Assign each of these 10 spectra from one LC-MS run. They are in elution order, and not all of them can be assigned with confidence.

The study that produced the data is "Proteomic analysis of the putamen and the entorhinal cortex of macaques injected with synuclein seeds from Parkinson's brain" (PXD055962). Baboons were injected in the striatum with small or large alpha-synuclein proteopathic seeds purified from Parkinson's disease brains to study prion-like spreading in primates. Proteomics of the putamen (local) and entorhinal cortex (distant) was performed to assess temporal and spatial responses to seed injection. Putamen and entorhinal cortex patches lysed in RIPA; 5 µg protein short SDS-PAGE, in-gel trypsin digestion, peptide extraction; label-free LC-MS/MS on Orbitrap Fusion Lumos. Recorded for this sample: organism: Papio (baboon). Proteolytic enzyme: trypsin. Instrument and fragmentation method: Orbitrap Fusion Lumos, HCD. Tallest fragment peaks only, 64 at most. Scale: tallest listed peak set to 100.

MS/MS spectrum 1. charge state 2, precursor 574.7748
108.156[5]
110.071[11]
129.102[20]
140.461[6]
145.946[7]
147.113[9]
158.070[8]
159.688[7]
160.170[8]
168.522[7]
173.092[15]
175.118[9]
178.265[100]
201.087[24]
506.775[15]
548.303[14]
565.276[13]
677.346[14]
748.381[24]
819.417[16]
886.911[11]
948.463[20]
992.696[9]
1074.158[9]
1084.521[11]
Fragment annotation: y1 = 147.11, y6 = 548.30, y7 = 677.35, y8 = 748.38, y9 = 819.42, y10 = 948.46, b2 = 201.09, y1-H2O = 129.10, a2 = 173.09
Interpretation: AEEAAEAASATK - confident, 99%

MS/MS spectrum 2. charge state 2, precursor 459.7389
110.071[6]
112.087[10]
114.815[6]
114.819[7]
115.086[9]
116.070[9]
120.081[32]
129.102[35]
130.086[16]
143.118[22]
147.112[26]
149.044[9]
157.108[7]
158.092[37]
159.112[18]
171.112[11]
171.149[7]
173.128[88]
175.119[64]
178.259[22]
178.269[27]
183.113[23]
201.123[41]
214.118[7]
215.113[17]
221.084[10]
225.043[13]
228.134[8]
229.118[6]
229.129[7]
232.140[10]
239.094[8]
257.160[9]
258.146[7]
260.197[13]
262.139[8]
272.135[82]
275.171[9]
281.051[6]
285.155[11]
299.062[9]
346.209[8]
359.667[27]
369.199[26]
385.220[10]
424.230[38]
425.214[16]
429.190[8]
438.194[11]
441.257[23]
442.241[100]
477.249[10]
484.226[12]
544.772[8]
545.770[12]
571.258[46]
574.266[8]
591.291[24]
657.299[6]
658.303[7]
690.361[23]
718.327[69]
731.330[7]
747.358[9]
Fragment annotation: y1 = 147.11, y2 = 275.17, y3 = 346.21, y4 = 477.25, y5 = 591.29, y6 = 690.36, b2 = 229.12, y1-H2O = 129.10, y1-NH3 = 130.09, y2-H2O = 257.16, y2-NH3 = 258.15, y5-NH3 = 574.27, a2 = 201.12
Interpretation: EVVNMAQK - probable, 90%

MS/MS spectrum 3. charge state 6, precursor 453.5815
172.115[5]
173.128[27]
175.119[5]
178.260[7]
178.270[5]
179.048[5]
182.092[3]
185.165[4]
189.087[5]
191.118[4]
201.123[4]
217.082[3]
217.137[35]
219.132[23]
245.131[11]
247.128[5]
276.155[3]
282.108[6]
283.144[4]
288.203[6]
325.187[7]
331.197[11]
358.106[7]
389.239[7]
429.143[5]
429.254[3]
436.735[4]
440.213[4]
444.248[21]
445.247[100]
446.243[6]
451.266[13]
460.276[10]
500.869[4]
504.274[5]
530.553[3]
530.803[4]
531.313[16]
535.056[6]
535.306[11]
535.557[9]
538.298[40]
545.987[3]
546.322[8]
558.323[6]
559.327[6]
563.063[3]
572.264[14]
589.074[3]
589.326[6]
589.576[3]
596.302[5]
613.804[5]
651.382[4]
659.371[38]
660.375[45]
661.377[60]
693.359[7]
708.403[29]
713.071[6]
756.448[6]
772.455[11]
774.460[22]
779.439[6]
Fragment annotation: y5 = 546.32, y15+++ = 545.99, y19+++ = 713.07, b2 = 201.12, b12-H2O++ = 693.36, a2 = 173.13
Interpretation: SLYSEPFKEPPKVEKPSVQSSKPK - possible, 60%; or none of these - possible, 40%
Probably mixed in: QAGLSYIR/2 at m/z 454.25, with y1 = 175.12, y2 = 288.20, y3 = 451.27, y4 = 538.30, y5 = 651.38, y6 = 708.40, y7 = 779.44

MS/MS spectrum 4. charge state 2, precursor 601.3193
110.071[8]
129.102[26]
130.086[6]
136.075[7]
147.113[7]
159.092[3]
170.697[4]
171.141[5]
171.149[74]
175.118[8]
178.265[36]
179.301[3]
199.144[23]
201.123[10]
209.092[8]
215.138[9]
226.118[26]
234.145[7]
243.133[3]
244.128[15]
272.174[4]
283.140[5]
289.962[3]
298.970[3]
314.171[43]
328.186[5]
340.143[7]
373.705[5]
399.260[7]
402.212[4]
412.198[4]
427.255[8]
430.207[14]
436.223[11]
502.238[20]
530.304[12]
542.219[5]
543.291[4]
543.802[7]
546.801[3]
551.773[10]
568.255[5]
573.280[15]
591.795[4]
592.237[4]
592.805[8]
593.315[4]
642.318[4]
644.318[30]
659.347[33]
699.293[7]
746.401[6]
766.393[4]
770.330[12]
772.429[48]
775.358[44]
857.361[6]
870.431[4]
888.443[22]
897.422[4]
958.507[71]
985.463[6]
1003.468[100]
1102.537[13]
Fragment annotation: y1 = 175.12, y4 = 530.30, y5 = 659.35, y6 = 772.43, y7 = 958.51, y8++ = 543.80, b2 = 244.13, b3 = 430.21, b4 = 543.29, y5-NH3 = 642.32, b2-H2O = 226.12, b3-H2O = 412.20, a3 = 402.21, prec-NH3++ = 592.81, immonium W = 159.09
Interpretation: DKWIENLQR - confident, 99%
Probably mixed in: VVDLMAHMASK/2 at m/z 601.31, with y1 = 147.11, b2 = 199.14, y2 = 234.15, b3 = 314.17, b4 = 427.26, y4 = 436.22, y5 = 573.28, y6 = 644.32, b7 = 766.39, y7 = 775.36, y8 = 888.44, y9 = 1003.47, y10 = 1102.54

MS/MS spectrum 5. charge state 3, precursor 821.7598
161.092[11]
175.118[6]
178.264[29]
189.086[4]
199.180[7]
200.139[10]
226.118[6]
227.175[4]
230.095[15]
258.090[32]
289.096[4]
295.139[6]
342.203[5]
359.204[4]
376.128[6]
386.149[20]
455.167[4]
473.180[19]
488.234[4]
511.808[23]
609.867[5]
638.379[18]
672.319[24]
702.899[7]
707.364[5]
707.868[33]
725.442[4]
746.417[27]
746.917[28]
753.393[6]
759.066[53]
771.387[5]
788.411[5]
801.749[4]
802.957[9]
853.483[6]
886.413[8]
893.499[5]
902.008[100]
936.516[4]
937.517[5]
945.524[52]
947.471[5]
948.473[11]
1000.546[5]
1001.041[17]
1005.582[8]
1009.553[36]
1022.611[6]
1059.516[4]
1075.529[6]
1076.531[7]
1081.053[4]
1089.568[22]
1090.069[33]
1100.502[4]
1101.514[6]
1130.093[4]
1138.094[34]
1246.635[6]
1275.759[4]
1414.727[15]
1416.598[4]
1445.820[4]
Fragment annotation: y1 = 175.12, y3 = 359.20, y6 = 725.44, y9 = 1022.61, y9++ = 511.81, y11++ = 609.87, y12 = 1275.76, y12++ = 638.38, y13++ = 702.90, y14++ = 746.42, y15++ = 802.96, y16++ = 853.48, y17++ = 902.01, y18++ = 945.52, y19++ = 1009.55, y20++ = 1089.57, y21++ = 1138.09, y21+++ = 759.07, b2 = 189.09, y9-NH3 = 1005.58, y17-NH3++ = 893.50, y18-H2O++ = 936.52, y19-H2O++ = 1000.55, y19-NH3++ = 1001.04, y20-NH3++ = 1081.05, a2 = 161.09, PC[+57.0215]-CO internal = 230.10, PC[+57.0215] internal = 258.09, C[+57.0215]Q internal = 289.10, C[+57.0215]QS internal = 376.13, PC[+57.0215]Q internal = 386.15, SPC[+57.0215]Q internal = 473.18, y14++ 13C = 746.92, y20++ 13C = 1090.07
Interpretation: TSPC[+57.0215]QSPTISEGPVPSLPIRPSR - confident, 99%

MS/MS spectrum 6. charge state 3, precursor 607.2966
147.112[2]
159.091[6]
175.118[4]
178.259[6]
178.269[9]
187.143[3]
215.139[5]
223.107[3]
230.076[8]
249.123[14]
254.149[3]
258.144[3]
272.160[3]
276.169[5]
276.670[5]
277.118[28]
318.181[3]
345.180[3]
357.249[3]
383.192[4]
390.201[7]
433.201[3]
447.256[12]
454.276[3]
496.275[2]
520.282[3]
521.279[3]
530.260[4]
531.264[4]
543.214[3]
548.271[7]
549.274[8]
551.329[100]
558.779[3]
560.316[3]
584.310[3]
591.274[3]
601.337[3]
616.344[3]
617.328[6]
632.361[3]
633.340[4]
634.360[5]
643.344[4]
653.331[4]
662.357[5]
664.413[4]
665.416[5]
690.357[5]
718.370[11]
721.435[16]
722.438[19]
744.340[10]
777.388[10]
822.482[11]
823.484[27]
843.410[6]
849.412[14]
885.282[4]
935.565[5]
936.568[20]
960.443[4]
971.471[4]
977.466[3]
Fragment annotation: y1 = 147.11, y5 = 617.33, y6 = 718.37, y7 = 849.41, y8 = 977.47, b5 = 584.31, b6 = 744.34, b7 = 843.41, b8 = 971.47, y2-NH3 = 258.14, y8-NH3 = 960.44, y9-NH3++ = 530.26
Interpretation: LPLMEC[+57.0215]VQMTQDVQK - probable, 90%

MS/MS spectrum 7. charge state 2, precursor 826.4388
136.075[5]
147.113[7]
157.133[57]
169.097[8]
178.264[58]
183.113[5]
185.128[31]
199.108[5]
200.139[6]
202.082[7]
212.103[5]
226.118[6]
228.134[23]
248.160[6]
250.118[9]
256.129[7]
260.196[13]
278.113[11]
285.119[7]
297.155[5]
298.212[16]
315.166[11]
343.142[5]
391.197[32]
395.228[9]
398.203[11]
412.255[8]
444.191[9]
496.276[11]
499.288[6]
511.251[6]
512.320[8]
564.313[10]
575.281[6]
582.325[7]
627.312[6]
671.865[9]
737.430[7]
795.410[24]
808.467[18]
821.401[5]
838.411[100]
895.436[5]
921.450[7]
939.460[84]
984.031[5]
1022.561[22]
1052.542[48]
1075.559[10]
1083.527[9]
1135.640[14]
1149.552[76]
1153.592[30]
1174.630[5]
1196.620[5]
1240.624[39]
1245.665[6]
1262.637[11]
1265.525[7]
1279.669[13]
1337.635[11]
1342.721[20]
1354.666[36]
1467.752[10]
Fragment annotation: y1 = 147.11, y2 = 248.16, y3 = 395.23, y4 = 496.28, y5 = 627.31, y7 = 838.41, y8 = 939.46, y9 = 1052.54, y10 = 1153.59, y11 = 1240.62, y12 = 1354.67, y13 = 1467.75, b2 = 185.13, b3 = 298.21, b4 = 412.26, b5 = 499.29, y8-H2O = 921.45, y12-NH3 = 1337.64, b6-H2O = 582.33, a2 = 157.13, TP internal = 199.11, IN-CO internal = 200.14, NS internal = 202.08, PN internal = 212.10, IN internal = 228.13, INS-H2O internal = 297.16, INS internal = 315.17, PNM internal = 343.14, TPNM internal = 444.19
Interpretation: AIINSTITPNMTFTK - confident, 99%

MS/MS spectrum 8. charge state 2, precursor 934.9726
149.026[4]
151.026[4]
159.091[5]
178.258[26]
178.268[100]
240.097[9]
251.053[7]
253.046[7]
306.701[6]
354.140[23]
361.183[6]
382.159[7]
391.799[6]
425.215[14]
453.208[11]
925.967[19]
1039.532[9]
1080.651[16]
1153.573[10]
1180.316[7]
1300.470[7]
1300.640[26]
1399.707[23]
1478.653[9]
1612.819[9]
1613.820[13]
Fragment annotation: y9 = 1039.53, y10 = 1153.57, y11 = 1300.64, y12 = 1399.71, y14 = 1612.82, b2-NH3 = 240.10, b3-NH3 = 354.14, b4-NH3 = 453.21, b13-H2O = 1478.65, prec-H2O++ = 925.97, y14 13C = 1613.82
Interpretation: QQNVVFNAETYSDLIK - probable, 90%

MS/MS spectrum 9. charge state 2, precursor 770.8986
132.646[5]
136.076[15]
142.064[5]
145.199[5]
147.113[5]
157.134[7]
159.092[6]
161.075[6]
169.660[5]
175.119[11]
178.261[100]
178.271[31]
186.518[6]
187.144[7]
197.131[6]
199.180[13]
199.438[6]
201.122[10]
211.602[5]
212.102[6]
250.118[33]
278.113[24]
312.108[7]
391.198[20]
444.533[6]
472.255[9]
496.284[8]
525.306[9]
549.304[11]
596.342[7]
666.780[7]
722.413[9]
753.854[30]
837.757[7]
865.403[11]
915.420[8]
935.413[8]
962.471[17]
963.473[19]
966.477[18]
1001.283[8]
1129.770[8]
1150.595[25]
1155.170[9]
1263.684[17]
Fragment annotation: y1 = 147.11, y6 = 722.41, y8 = 966.48, y10 = 1150.60, y11 = 1263.68, b2 = 278.11, b3 = 391.20, a2 = 250.12, immonium Y = 136.08
Interpretation: NYIALEDFVEVTK - probable, 90%

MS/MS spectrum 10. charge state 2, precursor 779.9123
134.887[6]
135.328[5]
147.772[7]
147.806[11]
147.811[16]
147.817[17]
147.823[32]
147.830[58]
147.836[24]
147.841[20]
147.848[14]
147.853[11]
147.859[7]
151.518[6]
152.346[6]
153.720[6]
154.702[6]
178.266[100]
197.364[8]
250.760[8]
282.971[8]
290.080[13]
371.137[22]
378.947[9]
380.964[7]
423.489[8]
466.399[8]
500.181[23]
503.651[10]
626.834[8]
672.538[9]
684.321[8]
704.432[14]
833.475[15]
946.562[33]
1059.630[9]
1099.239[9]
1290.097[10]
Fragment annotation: y6 = 704.43, y7 = 833.48, y8 = 946.56, y9 = 1059.63, b3 = 371.14, b4 = 500.18
Interpretation: [-17.0265]-QVC[+57.0215]EIIESPLFLK - probable, 90%